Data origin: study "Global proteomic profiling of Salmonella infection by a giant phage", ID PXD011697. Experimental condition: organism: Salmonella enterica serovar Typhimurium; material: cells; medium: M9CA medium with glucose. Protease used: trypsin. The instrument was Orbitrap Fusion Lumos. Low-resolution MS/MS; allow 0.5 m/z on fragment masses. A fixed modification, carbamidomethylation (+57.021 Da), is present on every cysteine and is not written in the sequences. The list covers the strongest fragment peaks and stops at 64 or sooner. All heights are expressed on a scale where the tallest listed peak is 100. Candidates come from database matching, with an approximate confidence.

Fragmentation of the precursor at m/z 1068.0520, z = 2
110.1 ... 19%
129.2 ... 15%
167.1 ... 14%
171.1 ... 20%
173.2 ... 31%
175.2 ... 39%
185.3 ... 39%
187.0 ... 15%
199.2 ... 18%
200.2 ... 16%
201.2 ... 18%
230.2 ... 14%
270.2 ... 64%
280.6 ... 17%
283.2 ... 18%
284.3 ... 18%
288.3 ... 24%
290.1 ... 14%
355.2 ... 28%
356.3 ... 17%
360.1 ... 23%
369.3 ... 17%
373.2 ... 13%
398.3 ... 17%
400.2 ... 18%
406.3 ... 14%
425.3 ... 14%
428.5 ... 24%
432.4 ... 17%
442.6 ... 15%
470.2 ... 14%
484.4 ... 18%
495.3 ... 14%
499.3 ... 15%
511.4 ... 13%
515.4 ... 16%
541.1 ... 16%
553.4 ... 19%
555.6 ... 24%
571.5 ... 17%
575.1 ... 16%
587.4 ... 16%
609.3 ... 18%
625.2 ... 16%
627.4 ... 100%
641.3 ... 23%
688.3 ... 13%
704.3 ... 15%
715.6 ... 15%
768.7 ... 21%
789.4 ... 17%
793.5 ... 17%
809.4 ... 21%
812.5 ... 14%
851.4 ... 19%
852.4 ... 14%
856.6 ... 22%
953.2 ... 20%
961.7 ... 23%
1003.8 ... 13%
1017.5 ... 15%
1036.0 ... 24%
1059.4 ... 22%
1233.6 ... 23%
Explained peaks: y1 (175.2) | y2 (288.3) | y5 (627.4) | y7 (856.6) | y10 (1233.6) | y14++ (812.5) | b3 (270.2) | b10 (1017.5) | y3-NH3 (400.2) | b6-H2O (641.3) | a2 (185.3) | a4 (355.2) | a5 (484.4) | a7 (688.3) | parent-H2O++ (1059.4)
Peptide candidates: {"IVGLEM(ox)GADDYVTKPLELR": "98%"}
Mass error: -4.0 ppm; Matched intensity: 35%; Cleavages seen: 8 of 18; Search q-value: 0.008; Stretches of unproven order: I1-G3, L4-E5, M6-D9, Y11-V12, T13-K14, P15-E17